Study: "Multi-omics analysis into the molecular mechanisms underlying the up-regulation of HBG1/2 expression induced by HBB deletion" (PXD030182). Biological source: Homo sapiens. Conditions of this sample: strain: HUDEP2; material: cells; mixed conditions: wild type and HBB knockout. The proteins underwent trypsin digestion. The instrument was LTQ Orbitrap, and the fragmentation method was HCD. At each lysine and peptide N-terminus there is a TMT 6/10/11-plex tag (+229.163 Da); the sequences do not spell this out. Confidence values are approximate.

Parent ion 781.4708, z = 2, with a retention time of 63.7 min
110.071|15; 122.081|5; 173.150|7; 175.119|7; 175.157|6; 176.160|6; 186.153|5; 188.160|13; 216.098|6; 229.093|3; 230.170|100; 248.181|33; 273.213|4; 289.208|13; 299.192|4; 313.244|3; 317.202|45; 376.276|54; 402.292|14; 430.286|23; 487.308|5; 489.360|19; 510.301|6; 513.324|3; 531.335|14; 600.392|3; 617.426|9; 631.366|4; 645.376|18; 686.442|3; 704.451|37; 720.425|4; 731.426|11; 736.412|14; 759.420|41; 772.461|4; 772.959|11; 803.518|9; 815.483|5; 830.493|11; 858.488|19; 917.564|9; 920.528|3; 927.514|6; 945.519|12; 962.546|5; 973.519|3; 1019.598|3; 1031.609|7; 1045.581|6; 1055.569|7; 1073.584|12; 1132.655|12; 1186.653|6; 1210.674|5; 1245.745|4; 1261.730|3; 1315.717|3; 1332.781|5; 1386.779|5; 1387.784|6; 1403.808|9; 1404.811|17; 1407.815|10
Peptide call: SITNNVSQIK (prob. 99%)
PTMs: only the fixed ones
Molecular formula: C62[13C]8H122N16[15N]2O21
Cleavages seen: 9 of 9
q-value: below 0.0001
Taxon: Homo sapiens
Neutral mass: 1560.927 Da
Order taken from the database: none
Matched peaks: {"intact tag": 230.170, "y1": 376.276, "b1": 317.202, "b5": 759.420, "y4": 704.451, "b2": 430.286, "y2": 489.360, "b6": 858.488, "b4": 645.376, "b3": 531.335, "a2": 402.292, "a1": 289.208, "y8": 1132.655, "b7": 945.519, "b8": 1073.584, "a6": 830.493, "a5": 731.426, "precursor-17^2+": 772.959, "y5": 803.518, "y6": 917.564, "y7": 1031.609, "b8-18": 1055.569, "b7-18": 927.514, "b9": 1186.653, "a8": 1045.581, "internal-TN": 216.098, "y9": 1245.745, "precursor-18^2+": 772.461, "y3-17": 600.392, "internal-NN": 229.093, "y4-18": 686.442, "b3-18": 513.324}